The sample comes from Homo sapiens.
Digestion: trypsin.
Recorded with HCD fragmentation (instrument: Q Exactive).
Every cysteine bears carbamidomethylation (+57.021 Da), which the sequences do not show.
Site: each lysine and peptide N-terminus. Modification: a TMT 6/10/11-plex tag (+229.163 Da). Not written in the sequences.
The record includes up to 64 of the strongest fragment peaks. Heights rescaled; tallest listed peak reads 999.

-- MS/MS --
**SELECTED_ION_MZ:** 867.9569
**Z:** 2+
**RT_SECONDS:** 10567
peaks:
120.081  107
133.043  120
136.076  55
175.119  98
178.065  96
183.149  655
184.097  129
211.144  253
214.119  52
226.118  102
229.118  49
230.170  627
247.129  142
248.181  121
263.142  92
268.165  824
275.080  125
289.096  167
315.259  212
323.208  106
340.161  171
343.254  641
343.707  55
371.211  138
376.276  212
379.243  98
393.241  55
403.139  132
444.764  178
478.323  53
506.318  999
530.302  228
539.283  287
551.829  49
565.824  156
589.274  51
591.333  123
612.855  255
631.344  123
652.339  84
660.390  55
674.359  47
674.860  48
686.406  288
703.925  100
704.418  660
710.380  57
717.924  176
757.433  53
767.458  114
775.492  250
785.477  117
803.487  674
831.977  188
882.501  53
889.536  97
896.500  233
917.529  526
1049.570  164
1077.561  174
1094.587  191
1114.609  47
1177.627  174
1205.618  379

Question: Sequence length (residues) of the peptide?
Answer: The peptide has 13 residues.

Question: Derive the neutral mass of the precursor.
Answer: 1733.899 Da. Working: subtract the proton mass 1.00728 from the m/z, then multiply by 2.

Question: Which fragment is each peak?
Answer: 133.043 [imm(C(cam))], 136.076 [imm(Y)], 230.170 [whole tag], 263.142 [y2], 268.165 [int. PLG], 315.259 [a1], 343.254 [b1], 403.139 [int. NCQ], 478.323 [a2], 506.318 [b2], 530.302 [y5], 686.406 [b4-H2O], 704.418 [b4], 775.492 [a5], 785.477 [b5-H2O], 803.487 [b5], 889.536 [a6], 917.529 [b6], 1049.570 [a7], 1077.561 [b7], 1177.627 [a8], 1205.618 [b8]

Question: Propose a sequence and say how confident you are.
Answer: IYPTVNCQPLGMI
Probability: 99%

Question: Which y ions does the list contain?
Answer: y2 and y5.

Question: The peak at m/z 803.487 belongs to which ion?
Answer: What appears at m/z 803.487 is b5, namely the first 5 residues (IYPTV), charge 1+.

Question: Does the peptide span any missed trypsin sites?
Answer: None.